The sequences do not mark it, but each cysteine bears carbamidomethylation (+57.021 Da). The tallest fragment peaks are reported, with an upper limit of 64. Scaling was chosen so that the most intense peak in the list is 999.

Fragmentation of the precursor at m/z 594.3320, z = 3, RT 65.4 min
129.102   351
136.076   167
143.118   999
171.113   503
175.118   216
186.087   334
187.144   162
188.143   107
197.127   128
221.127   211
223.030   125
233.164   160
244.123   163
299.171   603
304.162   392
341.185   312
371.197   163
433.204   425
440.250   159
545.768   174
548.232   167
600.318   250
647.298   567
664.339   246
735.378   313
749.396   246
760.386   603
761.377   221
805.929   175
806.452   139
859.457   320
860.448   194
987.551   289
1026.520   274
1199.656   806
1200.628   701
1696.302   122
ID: AVIGQLPDKVIVDEER
Confidence in the match: very strong, 99%
Mods: none | Explained intensity: 57% | Backbone bonds with an ion: 11 of 15 | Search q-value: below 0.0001 | Source protein: Endopeptidase O (pepO, A0A0H2ZQ35) | Taxon: Streptococcus pneumoniae
Explained peaks:
129.102   351 (?)
136.076   167 (?)
143.118   999 (a2)
171.113   503 (b2)
175.118   216 (y1)
186.087   334 (int GQ)
187.144   162 (?)
188.143   107 (?)
197.127   128 (?)
221.127   211 (?)
223.030   125 (?)
233.164   160 (?)
244.123   163 (?)
299.171   603 (int IGQ)
304.162   392 (y2)
341.185   312 (int PDK)
371.197   163 (?)
433.204   425 (y3)
440.250   159 (int PDKV)
545.768   174 (?)
548.232   167 (y4)
600.318   250 (y10++)
647.298   567 (y5)
664.339   246 (?)
735.378   313 (?)
749.396   246 (y13++)
760.386   603 (y6)
761.377   221 (?)
805.929   175 (y14++)
806.452   139 (?)
859.457   320 (y7)
860.448   194 (?)
987.551   289 (y8)
1026.520   274 (?)
1199.656   806 (?)
1200.628   701 (?)
1696.302   122 (?)

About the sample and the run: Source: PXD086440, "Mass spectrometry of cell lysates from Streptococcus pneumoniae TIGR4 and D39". Organisms in this study: Streptococcus pneumoniae TIGR4 and Streptococcus pneumoniae D39. The sample: strain: D39; genotype: wild type; material: cell lysate; extract: size-exclusion fractions 4-5, >10 kDa, SDS-PAGE band. Proteins were subjected to digestion with trypsin. Run on Q Exactive HF.